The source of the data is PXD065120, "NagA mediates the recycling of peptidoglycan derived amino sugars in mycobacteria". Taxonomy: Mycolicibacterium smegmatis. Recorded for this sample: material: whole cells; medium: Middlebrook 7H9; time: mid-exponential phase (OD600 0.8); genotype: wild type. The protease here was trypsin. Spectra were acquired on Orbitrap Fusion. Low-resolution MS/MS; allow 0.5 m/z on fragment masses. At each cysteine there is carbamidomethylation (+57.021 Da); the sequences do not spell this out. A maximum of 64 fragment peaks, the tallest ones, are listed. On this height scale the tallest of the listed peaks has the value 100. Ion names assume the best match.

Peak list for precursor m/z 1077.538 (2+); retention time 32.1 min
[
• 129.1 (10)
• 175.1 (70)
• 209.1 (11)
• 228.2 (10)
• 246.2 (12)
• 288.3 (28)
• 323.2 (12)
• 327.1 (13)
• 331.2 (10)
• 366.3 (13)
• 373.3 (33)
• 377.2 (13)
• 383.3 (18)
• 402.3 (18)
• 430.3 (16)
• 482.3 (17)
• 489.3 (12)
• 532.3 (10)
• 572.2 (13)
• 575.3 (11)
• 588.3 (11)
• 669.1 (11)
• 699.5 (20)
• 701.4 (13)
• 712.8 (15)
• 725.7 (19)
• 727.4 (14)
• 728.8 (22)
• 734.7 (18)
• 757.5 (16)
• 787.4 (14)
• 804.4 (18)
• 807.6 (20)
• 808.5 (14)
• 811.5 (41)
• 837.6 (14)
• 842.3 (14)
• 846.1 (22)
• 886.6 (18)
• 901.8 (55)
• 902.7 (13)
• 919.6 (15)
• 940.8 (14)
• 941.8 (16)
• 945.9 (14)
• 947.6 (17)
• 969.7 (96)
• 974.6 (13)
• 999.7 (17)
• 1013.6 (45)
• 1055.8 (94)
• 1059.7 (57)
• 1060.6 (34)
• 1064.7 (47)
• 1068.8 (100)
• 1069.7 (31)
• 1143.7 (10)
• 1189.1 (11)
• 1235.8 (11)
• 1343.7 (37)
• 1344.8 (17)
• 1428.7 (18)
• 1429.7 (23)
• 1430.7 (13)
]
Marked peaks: 175.1 [y1], 246.2 [y2], 383.3 [y3], 482.3 [y4], 811.5 [y7], 1013.6 [y9], 842.3 [y16^2], 969.7 [y18^2], 373.3 [b3], 947.6 [b9], 1343.7 [b13], 886.6 [b17^2], 228.2 [y2-18], 366.3 [y3-17], 919.6 [a9], 1068.8 [prec-18^2], 1344.8 [b13 M+1]
Possible sequences: {"TDRVSFAAVHGSDVTEVHAR": 0.99}
Elemental formula: C91H144N30O31; Theoretical neutral mass: 2153.0614 Da; Matched intensity: 38%; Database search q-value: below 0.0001; Observed mass: 2153.061 Da; Stretches of unproven order: T1-D2, S5-V9, H10-G11, S12-D13, V14-E16